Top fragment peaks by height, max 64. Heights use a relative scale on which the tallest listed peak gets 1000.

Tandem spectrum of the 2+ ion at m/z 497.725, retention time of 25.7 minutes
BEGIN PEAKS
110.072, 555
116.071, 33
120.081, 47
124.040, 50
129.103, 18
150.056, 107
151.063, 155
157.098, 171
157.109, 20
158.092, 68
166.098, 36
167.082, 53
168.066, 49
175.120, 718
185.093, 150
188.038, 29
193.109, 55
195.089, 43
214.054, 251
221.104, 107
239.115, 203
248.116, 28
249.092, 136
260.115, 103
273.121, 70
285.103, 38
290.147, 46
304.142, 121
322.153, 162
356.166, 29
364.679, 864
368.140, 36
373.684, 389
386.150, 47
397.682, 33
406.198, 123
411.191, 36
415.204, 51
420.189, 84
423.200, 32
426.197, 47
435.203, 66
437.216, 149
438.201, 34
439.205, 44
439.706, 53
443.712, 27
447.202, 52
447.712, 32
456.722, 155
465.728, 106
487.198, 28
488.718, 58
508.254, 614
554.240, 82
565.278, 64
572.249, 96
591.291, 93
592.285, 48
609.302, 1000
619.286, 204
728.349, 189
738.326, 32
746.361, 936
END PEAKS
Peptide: TM(ox)HTAFDR
Conf.: 99%
Intensity explained: 74%
Protein match: WD repeat and FYVE domain-containing protein 3 (WDFY3, Q8IZQ1)
Location: 3397-3404
Species: Homo sapiens
Precursor neutral mass: 993.435 Da
Annotated peaks:
ion	m/z
imm H	110.072
imm F	120.081
y1-H2O	157.109
y1-NH3	158.092
y1	175.120
b2-CH4SO	185.093
HT-H2O internal	221.104
HT internal	239.115
b2	249.092
y2-NH3	273.121
M(ox)H internal	285.103
y2	290.147
b3-CH4SO	322.153
y6-H2O++	364.679
b3-H2O	368.140
y6++	373.684
b3	386.150
y7-CH4SO++	415.204
y3-NH3	420.189
b4-CH4SO	423.200
y3	437.216
y7-H2O++	438.201
y7++	447.202
p-CH4SO++	465.728
b4	487.198
p-H2O++	488.718
y4	508.254
y5-H2O	591.291
y5	609.302
y6-H2O	728.349
y6	746.361

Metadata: The sample originates from Homo sapiens. The data were collected using HCD fragmentation.